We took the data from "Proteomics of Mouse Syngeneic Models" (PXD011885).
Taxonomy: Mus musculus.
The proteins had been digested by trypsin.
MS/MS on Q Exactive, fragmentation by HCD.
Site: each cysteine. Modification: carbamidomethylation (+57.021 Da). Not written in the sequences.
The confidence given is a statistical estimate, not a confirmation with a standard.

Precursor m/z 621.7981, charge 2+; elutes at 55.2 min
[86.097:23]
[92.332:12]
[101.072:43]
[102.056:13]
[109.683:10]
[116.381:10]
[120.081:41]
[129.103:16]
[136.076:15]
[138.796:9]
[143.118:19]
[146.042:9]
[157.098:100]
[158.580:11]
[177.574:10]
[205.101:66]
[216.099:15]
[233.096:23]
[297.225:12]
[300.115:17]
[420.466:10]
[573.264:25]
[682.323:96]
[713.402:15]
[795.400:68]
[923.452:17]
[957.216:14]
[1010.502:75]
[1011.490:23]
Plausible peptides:
#1 TMSQLSTTMSR (probable, 90%)
Formula: C48H87N15O19S2; Monoisotopic mass: 1241.5744 Da; Precursor error: +5.8 ppm; Explained intensity: 52%; Cleavages seen: 4 of 10; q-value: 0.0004; Source protein: Polycystin-2 (Pkd2, O35245); Location: 580-590; Residues whose order the peaks leave open: T1-M2, S6-R11
Labelled peaks:
- immonium L/I, 86.097
- immonium Q, 101.072
- a2, 205.101
- internal SQ, 216.099
- b2, 233.096
- y6, 682.323
- y7, 795.400
- y8, 923.452
- y9, 1010.502